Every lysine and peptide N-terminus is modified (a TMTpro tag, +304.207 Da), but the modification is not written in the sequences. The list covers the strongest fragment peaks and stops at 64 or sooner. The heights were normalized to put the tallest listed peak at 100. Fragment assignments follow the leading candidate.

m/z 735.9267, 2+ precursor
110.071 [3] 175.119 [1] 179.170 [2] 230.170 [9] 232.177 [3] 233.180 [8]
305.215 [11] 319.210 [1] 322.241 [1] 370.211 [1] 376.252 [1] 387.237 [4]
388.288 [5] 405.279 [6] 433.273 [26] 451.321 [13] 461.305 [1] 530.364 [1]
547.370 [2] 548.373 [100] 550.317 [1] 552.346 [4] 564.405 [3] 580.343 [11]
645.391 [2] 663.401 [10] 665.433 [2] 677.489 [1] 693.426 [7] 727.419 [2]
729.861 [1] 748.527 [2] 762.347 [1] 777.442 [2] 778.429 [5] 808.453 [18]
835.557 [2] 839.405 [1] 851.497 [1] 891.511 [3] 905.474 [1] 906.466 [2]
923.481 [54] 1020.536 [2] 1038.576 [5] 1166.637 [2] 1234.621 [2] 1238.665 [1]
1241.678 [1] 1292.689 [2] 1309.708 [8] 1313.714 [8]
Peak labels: 451.321 [y1 +K] | 548.373 [y2 +P] | 663.401 [y3 +D] | 778.429 [y4 +D] | 891.511 [y5 +L] | 1038.576 [y6 +F] | 433.273 [b1 +Q] | 580.343 [b2 +F] | 693.426 [b3 +L] | 808.453 [b4 +D] | 923.481 [b5 +D] | 1020.536 [b6 +P] | 530.364 [y2-H2O] | 645.391 [y3-H2O] | 905.474 [b5-H2O] | 405.279 [a1] | 552.346 [a2] | 665.433 [a3] | 727.419 [precursor-NH3++] | 305.215 [whole tag]
Rank 1: QFLDDPK 99%
Mods: only the fixed ones
Elemental formula: C55[13C]14H109N11[15N]4O19
Matched intensity: 77%
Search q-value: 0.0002

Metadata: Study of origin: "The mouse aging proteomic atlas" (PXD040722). The sample was sourced from Mus musculus. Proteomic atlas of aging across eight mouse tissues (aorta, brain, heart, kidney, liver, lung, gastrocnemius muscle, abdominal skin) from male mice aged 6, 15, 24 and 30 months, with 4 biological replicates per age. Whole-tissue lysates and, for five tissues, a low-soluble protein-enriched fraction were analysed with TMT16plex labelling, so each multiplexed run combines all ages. For digestion, trypsin was used. The mass spectrometer was Orbitrap Fusion Lumos.